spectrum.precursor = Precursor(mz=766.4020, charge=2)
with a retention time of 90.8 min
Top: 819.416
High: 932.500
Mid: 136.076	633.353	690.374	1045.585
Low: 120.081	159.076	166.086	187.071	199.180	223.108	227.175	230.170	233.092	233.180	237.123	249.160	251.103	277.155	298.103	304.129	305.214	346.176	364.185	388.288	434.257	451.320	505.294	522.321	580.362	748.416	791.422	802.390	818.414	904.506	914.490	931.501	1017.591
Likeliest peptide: (+304.21)-EAQGEILYSAF
Confidence in the match: 99%
Could also be: none close
Elemental formula: C64[13C]7H107N13[15N]2O22 | Theoretical neutral mass: 1530.7891 Da | Error: +0.2 ppm | Bonds covered: 9 of 10 | Taxon: Rattus norvegicus | Precursor neutral mass: 1530.789 Da | Cleavage: one end was not made by the enzyme | Order not shown by the fragments: Y8-S9
Matched peaks: 120.081 imm. F, 136.076 imm. Y, 159.076 internal SA, 166.086 y1, 187.071 internal GE, 199.180 internal IL-CO, 223.108 internal YS-CO, 227.175 internal IL, 233.092 internal YS-H2O, 237.123 y2, 249.160 internal LY-CO, 251.103 internal YS, 277.155 internal LY, 305.214 whole tag, 346.176 internal LYS-H2O, 364.185 internal LYS, 434.257 b1, 505.294 b2, 633.353 b3, 690.374 b4, 791.422 a5, 802.390 b5-NH3, 819.416 b5, 904.506 a6, 914.490 b6-H2O, 932.500 b6, 1017.591 a7, 1045.585 b7

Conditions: Sample species: Rattus norvegicus. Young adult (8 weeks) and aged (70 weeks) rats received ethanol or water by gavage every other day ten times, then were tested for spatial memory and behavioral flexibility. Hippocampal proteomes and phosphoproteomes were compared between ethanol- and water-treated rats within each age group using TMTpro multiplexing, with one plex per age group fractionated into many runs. The sample: material: hippocampus; time: young adult (8 weeks old at start); tmt mix: ethanol gavage and water gavage rats; fraction: 16. Cleavage enzyme: trypsin. The instrument in this experiment was Q Exactive HF.